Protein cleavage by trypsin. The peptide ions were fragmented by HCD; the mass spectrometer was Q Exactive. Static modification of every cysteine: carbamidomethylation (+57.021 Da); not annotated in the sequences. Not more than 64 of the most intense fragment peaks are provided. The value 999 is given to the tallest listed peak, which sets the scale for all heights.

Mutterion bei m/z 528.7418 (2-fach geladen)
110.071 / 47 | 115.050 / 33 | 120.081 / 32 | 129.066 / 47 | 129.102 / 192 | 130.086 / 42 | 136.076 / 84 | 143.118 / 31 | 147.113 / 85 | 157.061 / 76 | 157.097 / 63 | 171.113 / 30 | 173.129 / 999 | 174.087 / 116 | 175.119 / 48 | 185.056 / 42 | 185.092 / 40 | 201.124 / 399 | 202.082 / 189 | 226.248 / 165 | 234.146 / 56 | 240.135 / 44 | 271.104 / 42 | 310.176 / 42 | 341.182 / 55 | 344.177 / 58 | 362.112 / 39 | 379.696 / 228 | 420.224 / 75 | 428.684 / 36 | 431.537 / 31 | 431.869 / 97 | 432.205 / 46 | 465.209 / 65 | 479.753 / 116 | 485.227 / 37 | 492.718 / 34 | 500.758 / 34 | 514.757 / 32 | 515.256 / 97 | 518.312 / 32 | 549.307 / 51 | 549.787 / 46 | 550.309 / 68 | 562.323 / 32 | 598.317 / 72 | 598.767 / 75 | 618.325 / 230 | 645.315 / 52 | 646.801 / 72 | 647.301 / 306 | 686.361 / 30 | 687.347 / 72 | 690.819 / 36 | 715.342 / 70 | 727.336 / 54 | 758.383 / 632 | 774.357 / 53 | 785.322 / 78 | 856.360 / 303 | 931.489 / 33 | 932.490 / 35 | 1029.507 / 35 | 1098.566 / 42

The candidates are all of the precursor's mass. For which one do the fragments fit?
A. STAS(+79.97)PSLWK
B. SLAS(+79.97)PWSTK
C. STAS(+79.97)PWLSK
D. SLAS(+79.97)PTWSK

It's D: SLAS(+79.97)PTWSK.

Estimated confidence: 99%
Peak labels: 129.102 = y1-H2O, 130.086 = y1-NH3, 147.113 = y1, 173.129 = a2, 201.124 = b2, 234.146 = y2, 341.182 = b4-H3PO4, 344.177 = y6-H3PO4++, 379.696 = y7-H3PO4++, 420.224 = y3, 428.684 = y7++, 479.753 = prec-H3PO4++, 485.227 = y8++, 618.325 = y5, 687.347 = y6-H3PO4, 758.383 = y7-H3PO4, 785.322 = y6, 856.360 = y7